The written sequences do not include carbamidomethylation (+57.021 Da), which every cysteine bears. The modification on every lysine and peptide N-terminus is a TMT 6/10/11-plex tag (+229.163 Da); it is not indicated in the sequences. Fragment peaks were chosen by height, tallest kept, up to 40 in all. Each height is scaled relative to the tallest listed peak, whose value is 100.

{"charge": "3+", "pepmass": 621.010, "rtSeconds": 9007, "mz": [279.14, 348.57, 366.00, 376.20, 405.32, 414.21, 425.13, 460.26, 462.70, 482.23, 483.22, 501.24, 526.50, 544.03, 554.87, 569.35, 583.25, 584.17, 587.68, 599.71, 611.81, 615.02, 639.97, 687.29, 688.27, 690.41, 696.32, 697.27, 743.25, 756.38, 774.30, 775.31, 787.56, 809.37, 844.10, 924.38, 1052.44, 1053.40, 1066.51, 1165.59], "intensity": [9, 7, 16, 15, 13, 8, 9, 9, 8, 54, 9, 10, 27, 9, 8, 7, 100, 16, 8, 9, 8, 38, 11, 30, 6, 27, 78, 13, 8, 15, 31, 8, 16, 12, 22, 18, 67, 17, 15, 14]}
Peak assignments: 425.13 -> y3+ | 482.23 -> y4+ | 583.25 -> y5+ | 696.32 -> y6+ | 348.57 -> y6++ | 809.37 -> y7+ | 405.32 -> y7++ | 924.38 -> y8+ | 462.70 -> y8++ | 544.03 -> y9++ | 587.68 -> y10++ | 414.21 -> b2+ | 501.24 -> b3+ | 687.29 -> b4+ | 774.30 -> b5+ | 1052.44 -> b7+ | 526.50 -> b7++ | 1165.59 -> b8+ | 639.97 -> b9++ | 690.41 -> b10++ | 787.56 -> b12++ | 844.10 -> b13++ | 756.38 -> b5-H2O+ | 615.02 -> precursor-H2O+++ | 584.17 -> y5+ isotope | 688.27 -> b4+ isotope | 697.27 -> y6+ isotope | 775.31 -> b5+ isotope | 1053.40 -> b7+ isotope
Rank 1: ALSWSYDILTGHIR, secure, 99%
Chemical formula: C83[13C]4H134N21[15N]O23; Source protein: FERM domain-containing protein 3 (FRMD3, A2A2Y4); Position in protein: 507-520; Residues the ladder does not order: A1-L2

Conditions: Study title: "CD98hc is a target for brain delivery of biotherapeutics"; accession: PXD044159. This sample is of Homo sapiens origin. Enzymatic digestion was performed using trypsin. Peptides were fragmented with CID and the spectra were recorded on Orbitrap Fusion. Fragment tolerance: 0.5 m/z.